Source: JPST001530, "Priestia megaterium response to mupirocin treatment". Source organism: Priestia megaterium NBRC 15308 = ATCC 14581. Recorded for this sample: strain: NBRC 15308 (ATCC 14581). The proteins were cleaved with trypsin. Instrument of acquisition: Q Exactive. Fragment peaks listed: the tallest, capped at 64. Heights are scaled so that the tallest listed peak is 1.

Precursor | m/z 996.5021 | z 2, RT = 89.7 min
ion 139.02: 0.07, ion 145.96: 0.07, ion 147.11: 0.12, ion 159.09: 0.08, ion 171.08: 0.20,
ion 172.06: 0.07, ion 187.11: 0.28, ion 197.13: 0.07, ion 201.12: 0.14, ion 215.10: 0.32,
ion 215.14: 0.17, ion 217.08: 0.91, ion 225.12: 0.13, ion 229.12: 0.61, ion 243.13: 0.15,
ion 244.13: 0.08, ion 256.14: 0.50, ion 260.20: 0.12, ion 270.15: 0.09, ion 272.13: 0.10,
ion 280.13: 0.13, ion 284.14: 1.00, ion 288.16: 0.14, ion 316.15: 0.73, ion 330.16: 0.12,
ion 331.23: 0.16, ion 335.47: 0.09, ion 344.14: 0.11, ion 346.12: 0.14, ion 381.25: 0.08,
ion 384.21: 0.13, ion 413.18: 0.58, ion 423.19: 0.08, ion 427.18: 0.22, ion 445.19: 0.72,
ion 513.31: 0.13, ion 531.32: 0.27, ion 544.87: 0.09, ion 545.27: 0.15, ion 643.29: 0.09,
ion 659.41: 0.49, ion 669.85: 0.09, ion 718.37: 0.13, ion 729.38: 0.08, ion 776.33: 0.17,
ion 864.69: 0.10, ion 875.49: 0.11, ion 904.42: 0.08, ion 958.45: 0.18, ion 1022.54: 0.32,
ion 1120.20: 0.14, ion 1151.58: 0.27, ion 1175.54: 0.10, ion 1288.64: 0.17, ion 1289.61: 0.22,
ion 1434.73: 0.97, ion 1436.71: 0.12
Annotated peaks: y(1) 147.11, immonium W 159.09, internal-DV-CO 187.11, internal-VE-CO 201.12, internal-DV 215.10, internal-EL-CO 215.14, b(2) 217.08, internal-EL-H2O 225.12, internal-VE 229.12, internal-EL 243.13, internal-DK 244.13, internal-PW-CO 256.14, y(2) 260.20, internal-AEA 272.13, internal-PW 284.14, a(3) 288.16, b(3) 316.15, y(3) 331.23, internal-DVE 344.14, internal-PWE 413.18, b(4)-H2O 427.18, b(4) 445.19, y(5)-H2O 513.31, y(5) 531.32, y(6) 659.41, y(8) 875.49, y(9) 1022.54, y(10) 1151.58, y(12) 1434.73
First choice: TDVELPWEFTDKAEALK
How sure: 0.99
Close rivals: none
PTMs: none
Chemical formula: C91H138N20O30
Monoisotopic mass: 1990.9888 Da
Error: +0.4 ppm
Protein: S-adenosylmethionine synthase (metK, A0A0B6AEU3)
Protein positions: 378-394
Protein's organism: Priestia megaterium
Residues the ladder does not order: T1-D2, P6-W7, T10-D11, A13-E14